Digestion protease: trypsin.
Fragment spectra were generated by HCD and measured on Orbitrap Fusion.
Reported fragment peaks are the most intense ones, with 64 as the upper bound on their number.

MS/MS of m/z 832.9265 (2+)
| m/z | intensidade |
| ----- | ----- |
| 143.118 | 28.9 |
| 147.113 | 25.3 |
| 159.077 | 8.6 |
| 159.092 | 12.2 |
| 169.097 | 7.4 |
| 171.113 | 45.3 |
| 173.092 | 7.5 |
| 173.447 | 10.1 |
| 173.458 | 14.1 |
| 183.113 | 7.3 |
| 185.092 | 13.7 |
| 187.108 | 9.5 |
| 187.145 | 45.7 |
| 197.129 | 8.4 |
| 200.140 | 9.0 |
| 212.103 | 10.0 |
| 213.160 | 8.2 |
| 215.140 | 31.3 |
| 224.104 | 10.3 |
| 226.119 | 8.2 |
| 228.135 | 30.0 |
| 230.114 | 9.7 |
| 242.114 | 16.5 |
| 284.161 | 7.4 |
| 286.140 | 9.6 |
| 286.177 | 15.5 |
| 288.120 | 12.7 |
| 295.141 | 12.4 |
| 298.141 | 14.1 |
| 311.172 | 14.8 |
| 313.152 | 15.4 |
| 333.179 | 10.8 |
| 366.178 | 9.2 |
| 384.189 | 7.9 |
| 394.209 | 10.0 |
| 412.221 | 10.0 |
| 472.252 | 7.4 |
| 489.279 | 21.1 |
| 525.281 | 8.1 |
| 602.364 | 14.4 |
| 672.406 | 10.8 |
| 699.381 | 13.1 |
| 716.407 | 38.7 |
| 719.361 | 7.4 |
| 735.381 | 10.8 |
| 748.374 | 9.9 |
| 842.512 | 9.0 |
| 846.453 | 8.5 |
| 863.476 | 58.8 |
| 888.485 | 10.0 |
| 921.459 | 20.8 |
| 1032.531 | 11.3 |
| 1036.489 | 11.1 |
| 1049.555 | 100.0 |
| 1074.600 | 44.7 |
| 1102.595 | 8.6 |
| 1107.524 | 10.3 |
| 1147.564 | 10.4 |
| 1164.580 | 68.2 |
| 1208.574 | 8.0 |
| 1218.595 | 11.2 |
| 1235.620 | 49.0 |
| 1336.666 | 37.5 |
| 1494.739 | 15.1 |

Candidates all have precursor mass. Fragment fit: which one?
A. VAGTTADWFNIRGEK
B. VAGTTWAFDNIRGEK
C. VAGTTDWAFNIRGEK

(A)

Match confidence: very high
Peak assignments: y1 = 147.113; y3 = 333.179; y4 = 489.279; y5 = 602.364; y6 = 716.407; y7 = 863.476; y8 = 1049.555; y8 2+ = 525.281; y9 = 1164.580; y10 = 1235.620; y11 = 1336.666; y12 2+ = 719.361; y13 = 1494.739; b2 = 171.113; b3 = 228.135; y4-NH3 = 472.252; y6-NH3 = 699.381; y7-NH3 = 846.453; y8-NH3 = 1032.531; y9-NH3 = 1147.564; y10-NH3 = 1218.595; b4-H2O = 311.172; b5-H2O = 412.221; a2 = 143.118; a3 = 200.140; internal GT = 159.077; internal TA = 173.092; internal AGT-H2O = 212.103; internal AGT = 230.114; internal TAD = 288.120; imm(W) = 159.092